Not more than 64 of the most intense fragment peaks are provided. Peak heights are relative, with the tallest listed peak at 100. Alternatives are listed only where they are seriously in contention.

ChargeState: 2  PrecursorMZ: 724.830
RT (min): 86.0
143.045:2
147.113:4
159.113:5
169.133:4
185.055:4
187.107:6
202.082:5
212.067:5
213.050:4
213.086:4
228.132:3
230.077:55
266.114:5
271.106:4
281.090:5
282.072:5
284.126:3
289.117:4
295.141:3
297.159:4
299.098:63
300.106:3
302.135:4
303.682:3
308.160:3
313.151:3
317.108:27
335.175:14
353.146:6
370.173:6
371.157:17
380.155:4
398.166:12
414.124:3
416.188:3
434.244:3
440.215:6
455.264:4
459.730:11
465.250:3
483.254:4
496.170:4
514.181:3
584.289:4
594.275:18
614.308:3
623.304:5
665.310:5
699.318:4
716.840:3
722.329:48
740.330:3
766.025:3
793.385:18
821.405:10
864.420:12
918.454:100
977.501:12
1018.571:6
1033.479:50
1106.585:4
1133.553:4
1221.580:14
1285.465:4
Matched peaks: y1 +K (147.113) | y3 +GM (335.175) | y4 +V (434.244) | y5 +C(+57.02) (594.275) | y6 +A (665.310) | y7 +G (722.329) | y8 +V (821.405) | y9 +P (918.454) | y9++ (459.730) | y10 +D (1033.479) | b2 +DN (230.077) | b3 +S (317.108) | b2-H2O (212.067) | b2-NH3 (213.050) | b3-H2O (299.098) | b4-H2O (398.166) | b5-NH3 (514.181) | a2 (202.082) | a3 (289.117) | internal SV-CO (159.113) | internal SV (187.107) | internal DP (213.086) | internal VGA (228.132) | internal SVD-H2O (284.126) | internal SVD (302.135) | internal PVGAC(+57.02)V (584.289)
Sequence: DNSVDPVGAC(+57.02)VGMK
Match probability: 0.99
Competing matches: -
Modifications: carbamidomethylation on C10 | Calculated mass: 1447.6436 Da | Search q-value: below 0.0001 | Precursor neutral mass: 1447.645 Da | Residues the ladder does not order: D1-N2, G12-M13

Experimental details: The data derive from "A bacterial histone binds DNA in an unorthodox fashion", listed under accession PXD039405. Digestion of the proteins employed trypsin. Fragmented using HCD.